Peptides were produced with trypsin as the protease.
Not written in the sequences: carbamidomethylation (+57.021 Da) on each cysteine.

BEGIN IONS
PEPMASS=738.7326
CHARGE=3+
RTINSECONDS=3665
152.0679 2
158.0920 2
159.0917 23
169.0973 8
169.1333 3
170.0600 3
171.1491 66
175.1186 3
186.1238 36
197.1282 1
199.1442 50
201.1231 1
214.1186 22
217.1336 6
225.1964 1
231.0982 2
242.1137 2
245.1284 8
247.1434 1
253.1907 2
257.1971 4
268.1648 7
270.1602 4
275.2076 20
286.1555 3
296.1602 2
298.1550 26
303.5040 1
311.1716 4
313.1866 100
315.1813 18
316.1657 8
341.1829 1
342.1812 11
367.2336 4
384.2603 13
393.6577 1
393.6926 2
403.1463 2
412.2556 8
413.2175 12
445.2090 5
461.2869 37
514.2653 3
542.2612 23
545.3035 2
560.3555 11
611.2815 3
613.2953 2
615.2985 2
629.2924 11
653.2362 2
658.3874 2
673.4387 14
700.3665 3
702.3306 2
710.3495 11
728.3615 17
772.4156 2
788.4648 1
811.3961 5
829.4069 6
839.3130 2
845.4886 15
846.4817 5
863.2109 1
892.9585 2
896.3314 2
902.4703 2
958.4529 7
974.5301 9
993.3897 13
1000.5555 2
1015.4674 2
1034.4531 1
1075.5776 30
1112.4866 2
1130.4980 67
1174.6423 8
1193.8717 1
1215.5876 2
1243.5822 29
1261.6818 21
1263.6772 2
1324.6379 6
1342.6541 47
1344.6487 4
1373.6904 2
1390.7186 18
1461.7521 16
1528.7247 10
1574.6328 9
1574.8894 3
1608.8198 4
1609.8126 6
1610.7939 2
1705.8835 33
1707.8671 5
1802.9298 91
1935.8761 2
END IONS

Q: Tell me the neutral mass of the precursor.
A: Applying (m/z − 1.00728) × 3 yields 2213.176 Da.

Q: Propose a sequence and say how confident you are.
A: VVNVPPFAESVTEGDIVWKK, 0.99

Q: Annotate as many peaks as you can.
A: y2 275.21; y3 461.29; y4 560.36; y5 673.44; y6 788.46; y7 845.49; y8 974.53; y9 1075.58; y10 1174.64; y11 1261.68; y12 1390.72; y13 1461.75; y14 1608.82; y15 1705.88; y16 1802.93; b2 199.14; b3 313.19; b4 412.26; y2-H2O 257.20; y12-NH3 1373.69; y16-H2O^2 892.96; b3-NH3 296.16; a2 171.15; a4 384.26; int(VP-CO) 169.13; int(VN-CO) 186.12; int(VP) 197.13; int(VT) 201.12; int(VN) 214.12; int(PF-CO) 217.13; int(TE) 231.10; int(PF) 245.13; int(VW) 286.16; int(NVP) 311.17; int(WK) 315.18; int(PFA) 316.17; int(PPF) 342.18; int(TEGD) 403.15; int(PPFA) 413.22; int(PFAE) 445.21; int(DIVW) 514.27; int(PPFAE) 542.26; int(PPFAES) 629.29; imm(W) 159.09; y14+i 1609.81